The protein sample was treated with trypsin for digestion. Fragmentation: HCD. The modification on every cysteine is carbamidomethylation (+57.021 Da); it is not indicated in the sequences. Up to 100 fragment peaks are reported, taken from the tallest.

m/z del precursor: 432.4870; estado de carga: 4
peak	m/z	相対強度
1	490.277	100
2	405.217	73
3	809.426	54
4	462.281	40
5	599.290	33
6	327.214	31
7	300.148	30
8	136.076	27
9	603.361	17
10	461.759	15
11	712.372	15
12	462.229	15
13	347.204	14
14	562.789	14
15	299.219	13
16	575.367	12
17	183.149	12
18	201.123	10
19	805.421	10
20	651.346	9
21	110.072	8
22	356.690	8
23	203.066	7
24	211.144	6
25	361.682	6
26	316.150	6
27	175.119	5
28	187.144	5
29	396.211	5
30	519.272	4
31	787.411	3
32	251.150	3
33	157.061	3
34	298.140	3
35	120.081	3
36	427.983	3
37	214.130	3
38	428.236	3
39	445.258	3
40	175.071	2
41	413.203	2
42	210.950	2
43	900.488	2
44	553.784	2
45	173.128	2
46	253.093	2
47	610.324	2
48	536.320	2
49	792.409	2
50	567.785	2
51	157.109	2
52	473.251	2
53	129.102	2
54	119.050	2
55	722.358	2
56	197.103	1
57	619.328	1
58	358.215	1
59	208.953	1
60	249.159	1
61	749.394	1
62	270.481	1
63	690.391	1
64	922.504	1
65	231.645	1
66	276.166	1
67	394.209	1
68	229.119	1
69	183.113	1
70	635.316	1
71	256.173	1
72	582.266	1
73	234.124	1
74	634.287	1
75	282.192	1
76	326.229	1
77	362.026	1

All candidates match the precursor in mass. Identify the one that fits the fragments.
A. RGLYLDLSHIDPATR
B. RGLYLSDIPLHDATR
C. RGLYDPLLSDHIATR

B fits best. Tally of matched b and y ions: 12 for A, 22 for B and 9 for C.

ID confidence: near certain, 99%
Matched peaks:
imm H	110.07
imm Y	136.08
y1-H2O	157.11
LS-CO internal	173.13
SD-CO internal	175.07
y1	175.12
LS-H2O internal	183.11
IP-CO internal	183.15
b2-NH3	197.10
LS internal	201.12
SD internal	203.07
IP internal	211.14
b2	214.13
DI internal	229.12
LH internal	251.15
HD internal	253.09
y7+++	270.48
y2	276.17
LSD-H2O internal	298.14
a3	299.22
y5++	300.15
LSD internal	316.15
b3	327.21
y3	347.20
y6++	356.69
b7-H2O++	394.21
y7-H2O++	396.21
y7++	405.22
SDIP internal	413.20
precursor-H2O++++	427.98
precursor-H2O++++ M+1	428.24
y8++	461.76
y4	462.23
a4	462.28
b4-NH3	473.25
b4	490.28
y9++	519.27
y10-H2O++	553.78
y10++	562.79
a5	575.37
y5-NH3	582.27
y5	599.29
b5	603.36
y11-H2O++	610.32
y11++	619.33
PLHDAT internal	635.32
b6	690.39
y6	712.37
b7-H2O	787.41
b7	805.42
y7	809.43
b8-H2O	900.49
y8	922.50